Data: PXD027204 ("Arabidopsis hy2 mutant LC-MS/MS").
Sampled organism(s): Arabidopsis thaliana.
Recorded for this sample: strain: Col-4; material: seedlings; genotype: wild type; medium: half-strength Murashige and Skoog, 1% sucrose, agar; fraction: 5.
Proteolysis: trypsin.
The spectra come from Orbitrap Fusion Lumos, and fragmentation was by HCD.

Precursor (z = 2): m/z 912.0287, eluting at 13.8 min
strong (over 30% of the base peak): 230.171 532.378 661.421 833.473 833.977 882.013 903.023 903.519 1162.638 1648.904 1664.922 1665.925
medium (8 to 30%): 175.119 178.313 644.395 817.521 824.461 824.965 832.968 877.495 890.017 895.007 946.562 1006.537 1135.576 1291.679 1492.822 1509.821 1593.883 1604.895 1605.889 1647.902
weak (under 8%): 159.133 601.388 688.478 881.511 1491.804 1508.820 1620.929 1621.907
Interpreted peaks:
| m/z | ion |
|---|---|
| 175.119 | y1 |
| 532.378 | y2 |
| 661.421 | y3 |
| 877.495 | y5 |
| 1006.537 | y6 |
| 1135.576 | y7 |
| 688.478 | b2 |
| 817.521 | b3 |
| 946.562 | b4 |
| 1162.638 | b6 |
| 1291.679 | b7 |
| 824.965 | b8(2+) |
| 644.395 | y3-NH3 |
| 903.023 | p-H2O(2+) |
| 903.519 | p-NH3(2+) |
| 230.171 | tag ion |
Best hit: (tmt)-TK(tmt)EETDEK(tmt)R
Chance of being right: 0.99
PTMs: a TMT 6/10/11-plex tag on the N-terminus, a TMT 6/10/11-plex tag on K2 and a TMT 6/10/11-plex tag on K8; Formula: C69[13C]12H138N17[15N]3O26; Explained intensity: 50%; Cleavages seen: 6 of 8; From protein: UPF0603 protein At1g54780, chloroplastic (At1g54780, Q9ZVL6); Residues: 248-256; Neutral mass: 1822.043 Da; Stretches of unproven order: T1-K2, T5-D6